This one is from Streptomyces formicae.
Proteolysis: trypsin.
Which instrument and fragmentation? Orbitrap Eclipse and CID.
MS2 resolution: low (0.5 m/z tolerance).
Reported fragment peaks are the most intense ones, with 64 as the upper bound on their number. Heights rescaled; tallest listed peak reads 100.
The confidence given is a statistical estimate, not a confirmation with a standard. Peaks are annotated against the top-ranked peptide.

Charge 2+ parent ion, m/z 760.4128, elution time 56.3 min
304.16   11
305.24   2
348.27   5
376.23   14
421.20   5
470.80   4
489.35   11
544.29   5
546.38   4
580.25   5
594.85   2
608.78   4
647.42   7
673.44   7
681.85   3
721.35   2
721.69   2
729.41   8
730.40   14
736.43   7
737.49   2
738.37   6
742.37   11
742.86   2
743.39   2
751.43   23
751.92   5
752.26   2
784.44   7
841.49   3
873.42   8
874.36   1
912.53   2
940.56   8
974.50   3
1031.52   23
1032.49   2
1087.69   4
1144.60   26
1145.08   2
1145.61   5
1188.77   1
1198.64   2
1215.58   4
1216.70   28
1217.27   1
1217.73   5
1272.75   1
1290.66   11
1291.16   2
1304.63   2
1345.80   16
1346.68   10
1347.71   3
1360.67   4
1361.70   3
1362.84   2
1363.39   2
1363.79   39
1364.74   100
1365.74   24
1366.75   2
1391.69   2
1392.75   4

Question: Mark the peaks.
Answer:
304.16 → y2 +ER
580.25 → y4 +FE
736.43 → y6 +GV
873.42 → y7 +H
974.50 → y8 +T
1031.52 → y9 +G
1144.60 → y10 +L
376.23 → b1 +[TMTpro]-A
489.35 → b2 +L
546.38 → b3 +G
647.42 → b4 +T
784.44 → b5 +H
841.49 → b6 +G
940.56 → b7 +V
470.80 → b7(2+)
1087.69 → b8 +F
544.29 → b8(2+)
1216.70 → b9 +E
1345.80 → b10 +E
1198.64 → b9-18
348.27 → a1
751.43 → precursor-18(2+)
737.49 → y6+i
874.36 → y7+i
1032.49 → y9+i
1346.68 → b10+i

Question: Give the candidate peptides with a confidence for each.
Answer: [TMTpro]-ALGTHGVFEER
How sure: very strong

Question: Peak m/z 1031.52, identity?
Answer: At m/z 1031.52: y9, corresponding to the last 9 residues (GTHGVFEER), charge 1+.

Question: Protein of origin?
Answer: O-methyltransferase (KY5_6672c, A0A291QIR9), residues 68 to 78.

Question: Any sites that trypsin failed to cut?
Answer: Missed cleavages: none.